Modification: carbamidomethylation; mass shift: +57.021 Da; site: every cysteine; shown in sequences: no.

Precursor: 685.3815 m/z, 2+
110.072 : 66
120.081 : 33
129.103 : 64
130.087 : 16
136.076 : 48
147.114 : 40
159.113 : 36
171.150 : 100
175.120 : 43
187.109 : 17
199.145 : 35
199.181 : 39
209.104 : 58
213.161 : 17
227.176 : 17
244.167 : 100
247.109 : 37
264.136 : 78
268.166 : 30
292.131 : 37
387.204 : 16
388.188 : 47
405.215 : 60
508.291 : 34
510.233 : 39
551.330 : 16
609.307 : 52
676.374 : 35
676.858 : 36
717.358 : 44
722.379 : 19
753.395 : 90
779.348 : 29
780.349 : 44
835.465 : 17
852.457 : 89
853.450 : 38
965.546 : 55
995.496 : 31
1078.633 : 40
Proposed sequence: QYLLVSN[Deamidated]GHLPK, probability 99%
Mods: deamidation on N7; Molecular formula: C63H100N16O18; Calculated mass: 1368.7402 Da; Share of listed intensity explained: 63%; Bonds covered: 7 of 11; Protein: Leucine-rich repeats and immunoglobulin-like domains protein 1 (LRIG1, Q96JA1); Location: 1053-1064; Protein's organism: Homo sapiens; Residues the ladder does not order: Q1-Y2, S6-N7, G8-L10
Peak assignments:
110.072 : 66 Imm-H
120.081 : 33 ?
129.103 : 64 y1-H2O
130.087 : 16 y1-NH3
136.076 : 48 Imm-Y
147.114 : 40 y1
159.113 : 36 internal VS-CO
171.150 : 100 ?
175.120 : 43 ?
187.109 : 17 internal VS
199.145 : 35 ?
199.181 : 39 internal LL-CO
209.104 : 58 ?
213.161 : 17 internal LV
227.176 : 17 internal LL
244.167 : 100 y2
247.109 : 37 ?
264.136 : 78 a2
268.166 : 30 ?
292.131 : 37 b2
387.204 : 16 b3-H2O
388.188 : 47 b3-NH3
405.215 : 60 b3
508.291 : 34 ?
510.233 : 39 ?
551.330 : 16 y5
609.307 : 52 ?
676.374 : 35 parent-H2O++
676.858 : 36 parent-NH3++
717.358 : 44 ?
722.379 : 19 ?
753.395 : 90 y7
779.348 : 29 ?
780.349 : 44 ?
835.465 : 17 ?
852.457 : 89 y8
853.450 : 38 ?
965.546 : 55 y9
995.496 : 31 b9-H2O
1078.633 : 40 y10

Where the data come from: Species sampled: Homo sapiens. Fragment ions were generated by HCD.